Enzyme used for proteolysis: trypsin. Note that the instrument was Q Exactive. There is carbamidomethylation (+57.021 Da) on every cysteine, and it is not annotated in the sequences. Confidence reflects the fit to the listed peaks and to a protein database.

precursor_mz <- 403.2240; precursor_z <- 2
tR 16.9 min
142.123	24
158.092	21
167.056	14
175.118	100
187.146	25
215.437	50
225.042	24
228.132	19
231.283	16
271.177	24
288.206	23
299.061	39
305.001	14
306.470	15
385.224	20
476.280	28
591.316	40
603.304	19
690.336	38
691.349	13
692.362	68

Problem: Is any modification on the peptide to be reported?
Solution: No modifications to list.

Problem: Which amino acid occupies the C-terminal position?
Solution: R, arginine.

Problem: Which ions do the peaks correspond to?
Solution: y1-NH3 = 158.092 | y1 = 175.118 | a2 = 187.146 | y2-NH3 = 271.177 | y2 = 288.206 | y4 = 476.280 | y5 = 591.316 | y6 = 692.362

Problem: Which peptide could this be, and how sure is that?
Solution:
1. ITDTSLR (99%)

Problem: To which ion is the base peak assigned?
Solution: Ion y1 is the peak at m/z 175.118: the last residue (R), charge 1+.

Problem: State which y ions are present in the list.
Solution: y1, y2, y4, y5 and y6.

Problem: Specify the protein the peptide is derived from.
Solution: 4-hydroxy-2-oxohexanoate aldolase (hsaF, P9WMK5), residues 9 to 15.